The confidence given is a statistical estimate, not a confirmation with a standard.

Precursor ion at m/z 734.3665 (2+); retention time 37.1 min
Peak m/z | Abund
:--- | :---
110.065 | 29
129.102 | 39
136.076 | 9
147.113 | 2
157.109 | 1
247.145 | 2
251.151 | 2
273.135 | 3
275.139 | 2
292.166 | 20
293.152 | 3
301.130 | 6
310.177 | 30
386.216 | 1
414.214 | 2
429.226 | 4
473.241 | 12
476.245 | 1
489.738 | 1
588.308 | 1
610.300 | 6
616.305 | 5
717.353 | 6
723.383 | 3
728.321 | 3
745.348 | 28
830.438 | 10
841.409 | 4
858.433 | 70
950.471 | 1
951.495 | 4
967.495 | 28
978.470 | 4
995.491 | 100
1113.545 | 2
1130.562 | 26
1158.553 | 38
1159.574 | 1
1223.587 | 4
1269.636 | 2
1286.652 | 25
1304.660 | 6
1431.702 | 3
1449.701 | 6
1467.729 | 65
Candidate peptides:
* RTQTEELHYKY 99%
Mods: none; Molecular formula: C65H98N18O21; Calculated monoisotopic mass: 1466.7154 Da; Bond coverage: 7 of 10; Source protein: Zinc finger protein 322 (ZNF322, Q6U7Q0); Protein's organism: Homo sapiens
Annotated peaks: 995.491 is b8+, 858.433 is b7+, 1467.729 is precursor+, 1158.553 is b9+, 310.177 is y2+, 745.348 is b6+, 967.495 is a8+, 1130.562 is a9+, 1286.652 is b10+, 292.166 is y2-H2O+, 473.241 is y3+, 830.438 is a7+, 136.076 is immonium Y, 301.130 is internal-HY, 610.300 is y4+, 717.353 is a6+, 616.305 is b5+, 841.409 is b7-NH3+, 978.470 is b8-NH3+, 429.226 is internal-HYK, 293.152 is y2-NH3+, 273.135 is internal-HY-CO, 723.383 is y5+, 728.321 is b6-NH3+, 251.151 is internal-LH, 414.214 is internal-LHY, 489.738 is b8-NH3++, 386.216 is b3+, 588.308 is a5+

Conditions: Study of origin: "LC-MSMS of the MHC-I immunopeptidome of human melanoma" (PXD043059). Taxon: Homo sapiens. Sample details: extract: MHC class I immunoprecipitated peptides. Protease treatment was omitted before the peptides were measured. The experiment used orbitrap as its mass spectrometer.